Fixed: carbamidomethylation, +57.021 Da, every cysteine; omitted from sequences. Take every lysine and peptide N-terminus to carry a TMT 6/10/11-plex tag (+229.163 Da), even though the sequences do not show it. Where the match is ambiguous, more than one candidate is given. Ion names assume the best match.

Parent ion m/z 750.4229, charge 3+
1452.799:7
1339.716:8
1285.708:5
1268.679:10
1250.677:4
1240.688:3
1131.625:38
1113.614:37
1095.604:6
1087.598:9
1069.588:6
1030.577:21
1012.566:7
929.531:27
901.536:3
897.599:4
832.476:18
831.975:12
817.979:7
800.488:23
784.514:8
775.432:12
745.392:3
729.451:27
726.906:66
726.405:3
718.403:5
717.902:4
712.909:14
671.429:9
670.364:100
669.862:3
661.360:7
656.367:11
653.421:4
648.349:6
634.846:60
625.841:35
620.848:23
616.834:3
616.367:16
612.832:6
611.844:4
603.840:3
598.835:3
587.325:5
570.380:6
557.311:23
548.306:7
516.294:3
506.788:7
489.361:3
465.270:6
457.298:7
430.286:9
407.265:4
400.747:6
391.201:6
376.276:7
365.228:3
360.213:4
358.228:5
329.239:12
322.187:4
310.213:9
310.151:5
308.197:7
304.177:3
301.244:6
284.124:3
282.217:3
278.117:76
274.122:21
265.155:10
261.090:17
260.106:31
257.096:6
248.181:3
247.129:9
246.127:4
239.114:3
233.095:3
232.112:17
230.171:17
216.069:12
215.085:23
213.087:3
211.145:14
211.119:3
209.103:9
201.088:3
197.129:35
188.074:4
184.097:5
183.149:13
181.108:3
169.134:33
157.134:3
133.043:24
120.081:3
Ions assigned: 278.117 y2, 391.201 y3, 587.325 y5, 329.239 b1, 430.286 b2, 616.367 b3, 729.451 b4, 800.488 b5, 929.531 b6, 1030.577 b7, 1131.625 b8, 1268.679 b9, 634.846 b9++, 1339.716 b10, 670.364 b10++, 1452.799 b11, 726.906 b11++, 775.432 b12++, 831.975 b13++, 260.106 y2-H2O, 1012.566 b7-H2O, 1113.614 b8-H2O, 1250.677 b9-H2O, 625.841 b9-H2O++, 661.360 b10-H2O++, 717.902 b11-H2O++, 301.244 a1, 901.536 a6, 1240.688 a9, 169.134 int PV-CO, 181.108 int HA-CO, 183.149 int LP-CO, 197.129 int PV, 201.088 int AE, 209.103 int HA, 211.119 int TH-CO, 211.145 int LP, 239.114 int TH, 246.127 int IC-CO, 274.122 int IC, 308.197 int PIP, 310.151 int THA, 310.213 int IPV, 322.187 int HAL, 407.265 int PIPV, 133.043 Imm-C(cam), 230.171 whole tag, 718.403 b11-H2O++ isotope, 832.476 b13++ isotope
Top candidate: VTWLAETTHALPIPVICV, firm, 99%
Modifications: only the fixed ones
Formula: C102[13C]4H170N23[15N]O27S
Calculated monoisotopic mass: 2248.2493 Da
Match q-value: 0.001
Observed mass: 2248.247 Da
Termini: one end was not made by the enzyme
Order not fixed by the main ion series: P14-V15, C17-V18

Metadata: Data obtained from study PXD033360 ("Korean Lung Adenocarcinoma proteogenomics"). Sample origin: Homo sapiens. Sample conditions: material: lung tissue; clinical group: never-smoker lung adenocarcinoma without EGFR or ALK alteration; extract: tryptic peptides, high-pH reversed-phase fraction, global proteome; fraction: 23. The protein sample was treated with trypsin for digestion. Mass spectrometer: Q Exactive. Fragmentation method: HCD.